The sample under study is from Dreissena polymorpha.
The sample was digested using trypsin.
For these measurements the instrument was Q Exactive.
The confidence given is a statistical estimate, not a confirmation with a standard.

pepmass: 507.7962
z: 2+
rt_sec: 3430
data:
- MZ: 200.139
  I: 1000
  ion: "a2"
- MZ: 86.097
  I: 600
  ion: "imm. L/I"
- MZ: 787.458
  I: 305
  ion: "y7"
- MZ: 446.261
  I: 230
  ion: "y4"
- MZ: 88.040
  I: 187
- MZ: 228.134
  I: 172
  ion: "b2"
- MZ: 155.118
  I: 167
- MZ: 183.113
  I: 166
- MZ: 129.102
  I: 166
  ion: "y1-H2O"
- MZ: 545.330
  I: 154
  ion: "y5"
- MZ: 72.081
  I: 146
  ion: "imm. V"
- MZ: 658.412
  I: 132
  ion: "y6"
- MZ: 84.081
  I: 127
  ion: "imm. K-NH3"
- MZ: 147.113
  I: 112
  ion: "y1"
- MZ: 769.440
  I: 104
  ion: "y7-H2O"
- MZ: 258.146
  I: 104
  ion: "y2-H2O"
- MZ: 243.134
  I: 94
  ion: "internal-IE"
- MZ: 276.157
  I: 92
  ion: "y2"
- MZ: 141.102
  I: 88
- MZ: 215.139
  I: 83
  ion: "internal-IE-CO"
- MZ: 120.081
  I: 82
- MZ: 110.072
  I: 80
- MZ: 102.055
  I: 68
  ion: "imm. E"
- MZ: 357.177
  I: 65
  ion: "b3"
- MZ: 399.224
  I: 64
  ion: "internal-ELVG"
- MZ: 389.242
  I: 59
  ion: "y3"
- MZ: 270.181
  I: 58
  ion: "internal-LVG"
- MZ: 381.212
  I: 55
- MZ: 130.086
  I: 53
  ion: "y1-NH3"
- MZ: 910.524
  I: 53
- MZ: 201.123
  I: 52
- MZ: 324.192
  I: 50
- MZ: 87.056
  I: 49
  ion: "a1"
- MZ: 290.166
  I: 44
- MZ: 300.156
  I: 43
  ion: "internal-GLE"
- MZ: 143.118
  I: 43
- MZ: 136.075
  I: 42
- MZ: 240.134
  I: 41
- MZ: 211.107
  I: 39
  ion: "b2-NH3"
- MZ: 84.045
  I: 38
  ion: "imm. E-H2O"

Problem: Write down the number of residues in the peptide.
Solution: The peptide has 9 residues.

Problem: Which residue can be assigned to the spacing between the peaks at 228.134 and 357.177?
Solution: The distance between the peaks is 129.043, which fits the residue mass of glutamate (E), 129.043.

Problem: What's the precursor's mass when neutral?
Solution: Subtract 1.00728 from the m/z and multiply the result by 2: 1013.578 Da.

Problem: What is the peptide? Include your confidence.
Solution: NIELVGLEK
Est. probability: 99%

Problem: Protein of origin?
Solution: Vitellogenin domain-containing protein (DPMN_192633, A0A9D4BFA6), residues 865 to 873.

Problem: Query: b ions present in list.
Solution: b2 and b3.

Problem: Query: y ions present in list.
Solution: y1, y2, y3, y4, y5, y6 and y7.